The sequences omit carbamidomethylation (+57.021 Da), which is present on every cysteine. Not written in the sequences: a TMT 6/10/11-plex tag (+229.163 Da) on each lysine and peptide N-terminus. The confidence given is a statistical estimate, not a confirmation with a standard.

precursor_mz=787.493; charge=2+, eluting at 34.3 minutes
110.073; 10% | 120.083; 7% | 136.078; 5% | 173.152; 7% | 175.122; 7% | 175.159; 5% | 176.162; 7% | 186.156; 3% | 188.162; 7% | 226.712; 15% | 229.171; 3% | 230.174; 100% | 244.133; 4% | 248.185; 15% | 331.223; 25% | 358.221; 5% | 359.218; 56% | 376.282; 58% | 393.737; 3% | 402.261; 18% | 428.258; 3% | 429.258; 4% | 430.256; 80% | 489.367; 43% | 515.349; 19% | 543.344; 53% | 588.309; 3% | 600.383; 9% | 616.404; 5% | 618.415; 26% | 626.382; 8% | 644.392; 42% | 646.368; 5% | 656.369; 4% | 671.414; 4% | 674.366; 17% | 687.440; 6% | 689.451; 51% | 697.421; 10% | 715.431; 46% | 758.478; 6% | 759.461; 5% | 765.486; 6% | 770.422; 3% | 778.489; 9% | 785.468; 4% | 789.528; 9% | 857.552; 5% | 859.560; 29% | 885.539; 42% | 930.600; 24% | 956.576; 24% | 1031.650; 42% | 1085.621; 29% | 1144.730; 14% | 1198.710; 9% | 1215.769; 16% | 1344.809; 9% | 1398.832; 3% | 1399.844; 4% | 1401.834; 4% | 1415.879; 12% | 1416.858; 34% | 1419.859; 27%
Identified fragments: whole tag 230.174, b2 430.256, y1 376.282, b1 359.218, b3 543.344, y4 689.451, b5 715.431, y2 489.367, b4 644.392, y8 1031.650, b7 885.539, y6 859.560, b9 1085.621, y3 618.415, a1 331.223, y7 930.600, b8 956.576, a3 515.349, a2 402.261, y10 1215.769, y9 1144.730, b5-H2O 697.421, precursor-H2O++ 778.489, b10 1198.710, b4-H2O 626.382, a5 687.440, a4 616.404, a7 857.552, internal TAA 244.133
Hits: {"EAITAAVAELK": 0.99}
Mods: only the fixed ones | Formula: C65[13C]8H126N14[15N]2O21 | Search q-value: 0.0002 | Measured neutral mass: 1572.971 Da | Order taken from the database: A6-V7

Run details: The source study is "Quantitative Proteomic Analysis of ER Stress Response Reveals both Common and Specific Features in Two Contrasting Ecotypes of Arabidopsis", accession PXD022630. Taxon: Arabidopsis thaliana. The study compares the proteome response to endoplasmic reticulum stress, induced by tunicamycin, in seedlings of two Arabidopsis ecotypes (Col and Ler) differing in stress sensitivity, with a bzip28 bzip60 double mutant in the Col background as a further control. Untreated and treated seedlings were analysed in three biological replicates using TMT isobaric labelling, so each run holds a mix of conditions. Experimental condition: material: whole seedlings. enzyme=trypsin. Tandem mass spectra were obtained on Q Exactive by means of HCD fragmentation.